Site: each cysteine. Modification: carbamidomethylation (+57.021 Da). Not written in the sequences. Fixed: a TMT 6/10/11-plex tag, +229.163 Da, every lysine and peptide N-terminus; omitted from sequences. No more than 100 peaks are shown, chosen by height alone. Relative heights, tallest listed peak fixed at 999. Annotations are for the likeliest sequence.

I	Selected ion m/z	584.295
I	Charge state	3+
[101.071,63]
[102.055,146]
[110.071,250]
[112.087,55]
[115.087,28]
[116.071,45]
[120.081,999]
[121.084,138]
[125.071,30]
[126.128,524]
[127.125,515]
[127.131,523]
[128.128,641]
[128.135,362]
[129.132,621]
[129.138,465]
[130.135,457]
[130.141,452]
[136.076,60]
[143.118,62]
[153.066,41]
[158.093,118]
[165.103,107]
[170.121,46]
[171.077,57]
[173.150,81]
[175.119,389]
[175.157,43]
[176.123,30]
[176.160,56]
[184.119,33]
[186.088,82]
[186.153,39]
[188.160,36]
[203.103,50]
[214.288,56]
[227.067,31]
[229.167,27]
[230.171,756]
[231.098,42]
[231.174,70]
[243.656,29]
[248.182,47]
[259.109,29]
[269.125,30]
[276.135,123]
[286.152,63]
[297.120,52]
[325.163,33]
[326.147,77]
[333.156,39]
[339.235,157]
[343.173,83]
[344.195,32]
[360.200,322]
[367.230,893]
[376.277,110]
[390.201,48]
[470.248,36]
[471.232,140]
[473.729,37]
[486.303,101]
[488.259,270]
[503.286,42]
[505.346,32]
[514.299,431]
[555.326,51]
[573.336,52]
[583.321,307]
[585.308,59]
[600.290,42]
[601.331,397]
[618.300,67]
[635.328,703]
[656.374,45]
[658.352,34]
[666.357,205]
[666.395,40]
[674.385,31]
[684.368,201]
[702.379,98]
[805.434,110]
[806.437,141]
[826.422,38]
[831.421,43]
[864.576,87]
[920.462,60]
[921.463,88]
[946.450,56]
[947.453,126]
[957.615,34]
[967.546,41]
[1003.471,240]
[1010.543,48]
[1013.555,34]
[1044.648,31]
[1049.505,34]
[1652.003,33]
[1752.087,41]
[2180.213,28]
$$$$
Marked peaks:
- y1+, 175.119
- y3+, 360.200
- y4+, 488.259
- y5+, 635.328
- y7+, 805.434
- y8+, 920.462
- y9+, 1049.505
- b1+, 367.230
- b1++, 184.119
- b2+, 514.299
- b3+, 601.331
- b4+, 702.379
- b5+, 831.421
- b6+, 946.450
- b6++, 473.729
- b7+, 1003.471
- y1-NH3+, 158.093
- y2-NH3+, 286.152
- y3-NH3+, 343.173
- y4-H2O+, 470.248
- y4-NH3+, 471.232
- y5-NH3+, 618.300
- b4-H2O+, 684.368
- a1+, 339.235
- a2+, 486.303
- a3+, 573.336
- a4+, 674.385
- internal QG, 186.088
- internal TE-CO, 203.103
- internal TE, 231.098
- internal FQ, 276.135
- internal FQG, 333.156
- imm. Q, 101.071
- imm. E, 102.055
- imm. H, 110.071
- imm. R-NH3, 112.087
- imm. F, 120.081
- cleaved tag, 230.171
- reporter ion, 126.128
- reporter ion, 127.125
- reporter ion, 127.131
- reporter ion, 128.128
- reporter ion, 128.135
- reporter ion, 129.132
- reporter ion, 129.138
- reporter ion, 130.135
- reporter ion, 130.141
- imm. F iso1, 121.084
- y1+ iso1, 176.123
- cleaved tag iso1, 231.174
Putative peptide: HFSTEDGIFQGQR, high, 99%
Modified residues: only the fixed ones
Molecular formula: C74[13C]4H116N21[15N]O24
Explained intensity: 81%
Backbone bonds with an ion: 11 of 12
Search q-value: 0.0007
Source protein: WD repeat-containing protein 74 (WDR74, Q6RFH5)
Protein positions: 69-81
Precursor neutral mass: 1749.863 Da
Order not shown by the fragments: G11-Q12

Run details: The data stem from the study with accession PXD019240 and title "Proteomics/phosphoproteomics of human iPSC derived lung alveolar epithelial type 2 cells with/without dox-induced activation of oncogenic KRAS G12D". This one is from Homo sapiens. Sample conditions: strain: iPSC line with NKX2-1 GFP and SFTPC tdTomato reporters; material: iPSC-derived alveolar epithelial type 2 cells; genotype: doxycycline-inducible KRAS G12D in AAVS1; extract: whole proteome; tmt mix: doxycycline vs vehicle. The enzyme used for digestion was trypsin. The instrument was Q Exactive HF-X. Peaks come from MaxQuant's processed lists, in which most multiply charged fragments are given as 1+.